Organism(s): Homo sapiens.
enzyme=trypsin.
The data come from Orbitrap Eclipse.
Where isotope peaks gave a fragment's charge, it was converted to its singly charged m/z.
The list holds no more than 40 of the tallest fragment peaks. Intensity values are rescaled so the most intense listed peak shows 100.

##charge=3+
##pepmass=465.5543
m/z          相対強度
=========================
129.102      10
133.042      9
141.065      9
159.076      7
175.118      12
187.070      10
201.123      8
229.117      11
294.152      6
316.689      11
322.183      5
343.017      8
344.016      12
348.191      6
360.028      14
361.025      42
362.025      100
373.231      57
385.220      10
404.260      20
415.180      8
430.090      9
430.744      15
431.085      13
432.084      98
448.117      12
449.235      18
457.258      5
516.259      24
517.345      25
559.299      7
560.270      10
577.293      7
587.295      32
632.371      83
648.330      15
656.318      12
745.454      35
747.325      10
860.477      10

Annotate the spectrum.
y4 at 348.191, y5 +T at 449.235, y6 +Q at 577.293, y7 +A at 648.330, b3 +RDL at 385.220, b4 +M at 516.259, b5 +A at 587.295, b5²⁺ at 294.152, b6 +C(cam) at 747.325, y1-H2O at 129.102, y6-NH3 at 560.270, a5 at 559.299, Imm-C(cam) at 133.042

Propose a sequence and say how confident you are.
RDLMAC(cam)AQTGSGK
Confidence: almost certain, 99%

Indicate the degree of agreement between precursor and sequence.
Computed m/z 465.5553, giving -2.3 ppm error.

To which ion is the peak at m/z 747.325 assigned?
m/z 747.325 = b6; the first 6 residues (RDLMAC), charge 1+.

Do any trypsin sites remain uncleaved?
1 skipped, after R1.

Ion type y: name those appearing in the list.
y4, y5, y6 and y7.